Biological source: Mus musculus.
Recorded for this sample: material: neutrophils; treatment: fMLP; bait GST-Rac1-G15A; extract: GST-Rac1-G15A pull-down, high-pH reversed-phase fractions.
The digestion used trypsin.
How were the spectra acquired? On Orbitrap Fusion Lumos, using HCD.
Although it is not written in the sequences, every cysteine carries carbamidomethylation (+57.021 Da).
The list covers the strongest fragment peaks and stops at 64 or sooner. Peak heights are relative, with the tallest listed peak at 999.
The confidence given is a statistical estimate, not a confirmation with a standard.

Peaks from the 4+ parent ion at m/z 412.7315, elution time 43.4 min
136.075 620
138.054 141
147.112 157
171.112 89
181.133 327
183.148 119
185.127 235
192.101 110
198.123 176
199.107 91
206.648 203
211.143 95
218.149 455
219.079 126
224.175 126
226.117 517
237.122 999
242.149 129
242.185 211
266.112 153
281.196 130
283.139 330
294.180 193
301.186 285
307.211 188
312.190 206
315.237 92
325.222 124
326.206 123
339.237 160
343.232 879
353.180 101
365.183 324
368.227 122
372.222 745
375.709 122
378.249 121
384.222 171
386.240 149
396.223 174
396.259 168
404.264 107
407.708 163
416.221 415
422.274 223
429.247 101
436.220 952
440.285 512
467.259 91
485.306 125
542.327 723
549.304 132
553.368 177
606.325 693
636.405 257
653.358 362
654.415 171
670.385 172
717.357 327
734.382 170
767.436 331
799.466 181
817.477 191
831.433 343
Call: KLTPITYPQGLAM[Oxidation]AK
Match confidence: confident
Chemical formula: C75H126N18O21S
Calculated mass: 1646.9066 Da
Mass error: -5.9 ppm
Intensity explained: 78%
Bond coverage: 13 of 14
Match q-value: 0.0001
Protein's organism: Mus musculus
Residues the ladder does not order: K1-L2
Peak labels:
* 136.075 = imm(Y)
* 147.112 = y1
* 171.112 = internal GL
* 183.148 = internal PI-CO
* 185.127 = internal LA
* 198.123 = internal PQ-CO
* 199.107 = internal TP
* 211.143 = internal PI
* 218.149 = y2
* 219.079 = internal AM[Oxidation]
* 224.175 = b2-H2O
* 226.117 = internal PQ
* 242.149 = internal GLA
* 242.185 = b2
* 283.139 = internal PQG
* 294.180 = internal LTP-H2O
* 301.186 = y3-CH4SO
* 312.190 = internal LTP
* 315.237 = a3
* 325.222 = b3-H2O
* 326.206 = b3-NH3
* 343.232 = b3
* 365.183 = y3
* 372.222 = y4-CH4SO
* 384.222 = y8-CH4SO^2
* 396.223 = internal PQGL
* 407.708 = y8-NH3^2
* 416.221 = y8^2
* 422.274 = b4-H2O
* 436.220 = y4
* 440.285 = b4
* 467.259 = internal PQGLA
* 485.306 = y5-CH4SO
* 542.327 = y6-CH4SO
* 549.304 = y5
* 553.368 = b5
* 606.325 = y6
* 636.405 = b6-H2O
* 654.415 = b6
* 670.385 = y7-CH4SO
* 717.357 = y7-NH3
* 734.382 = y7
* 767.436 = y8-CH4SO
* 799.466 = b7-H2O
* 817.477 = b7
* 831.433 = y8